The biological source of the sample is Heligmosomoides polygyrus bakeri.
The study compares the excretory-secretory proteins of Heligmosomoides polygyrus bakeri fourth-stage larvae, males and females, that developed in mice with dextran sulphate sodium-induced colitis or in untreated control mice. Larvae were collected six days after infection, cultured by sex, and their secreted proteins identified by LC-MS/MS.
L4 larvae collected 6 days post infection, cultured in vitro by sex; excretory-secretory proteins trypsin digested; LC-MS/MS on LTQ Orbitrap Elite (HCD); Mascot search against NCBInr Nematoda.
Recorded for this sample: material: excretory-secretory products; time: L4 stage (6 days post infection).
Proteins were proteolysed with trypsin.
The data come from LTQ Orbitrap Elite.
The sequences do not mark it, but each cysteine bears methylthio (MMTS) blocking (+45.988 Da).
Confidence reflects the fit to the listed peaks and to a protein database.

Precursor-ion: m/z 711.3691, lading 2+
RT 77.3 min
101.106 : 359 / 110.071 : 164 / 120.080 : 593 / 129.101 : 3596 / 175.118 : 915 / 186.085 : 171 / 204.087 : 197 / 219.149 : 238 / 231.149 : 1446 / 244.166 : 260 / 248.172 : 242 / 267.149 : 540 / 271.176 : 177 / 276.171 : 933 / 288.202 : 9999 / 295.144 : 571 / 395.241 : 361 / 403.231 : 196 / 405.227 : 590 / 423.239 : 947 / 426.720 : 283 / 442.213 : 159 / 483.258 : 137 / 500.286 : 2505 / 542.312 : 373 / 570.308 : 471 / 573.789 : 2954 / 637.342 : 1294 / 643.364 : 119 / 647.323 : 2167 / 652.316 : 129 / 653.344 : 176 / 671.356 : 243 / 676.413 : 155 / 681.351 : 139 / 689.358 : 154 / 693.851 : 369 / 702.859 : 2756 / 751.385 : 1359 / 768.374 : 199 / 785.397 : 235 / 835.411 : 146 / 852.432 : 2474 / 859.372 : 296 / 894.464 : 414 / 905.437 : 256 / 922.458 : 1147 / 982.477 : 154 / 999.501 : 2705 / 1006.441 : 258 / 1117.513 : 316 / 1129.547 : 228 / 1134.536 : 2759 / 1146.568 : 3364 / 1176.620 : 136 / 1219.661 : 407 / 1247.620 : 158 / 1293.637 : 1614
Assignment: KFFFTNHPDLR
Probability correct: 0.99
Molecular formula: C68H96N18O16
Monoisotopic mass: 1420.7252 Da
Precursor error: -1.1 ppm
Explained intensity: 85%
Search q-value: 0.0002
Neutral mass: 1420.724 Da
Stretches of unproven order: none
Peak labels: 101.106 [a1] | 110.071 [imm H] | 120.080 [imm F] | 175.118 [y1] | 267.149 [internal FF-CO] | 271.176 [y2-NH3] | 276.171 [b2] | 288.202 [y2] | 295.144 [internal FF] | 395.241 [a3] | 403.231 [y3] | 405.227 [b3-H2O] | 423.239 [b3] | 426.720 [y7++] | 442.213 [internal FFF] | 483.258 [y4-NH3] | 500.286 [y4] | 542.312 [a4] | 570.308 [b4] | 573.789 [y9++] | 637.342 [y5] | 643.364 [a5] | 647.323 [y10++] | 653.344 [b5-H2O] | 671.356 [b5] | 702.859 [precursor-NH3++] | 751.385 [y6] | 768.374 [b6-NH3] | 785.397 [b6] | 835.411 [y7-NH3] | 852.432 [y7] | 894.464 [a7] | 905.437 [b7-NH3] | 922.458 [b7] | 982.477 [y8-NH3] | 999.501 [y8] | 1117.513 [b9-NH3] | 1129.547 [y9-NH3] | 1134.536 [b9] | 1146.568 [y9] | 1247.620 [b10] | 1293.637 [y10]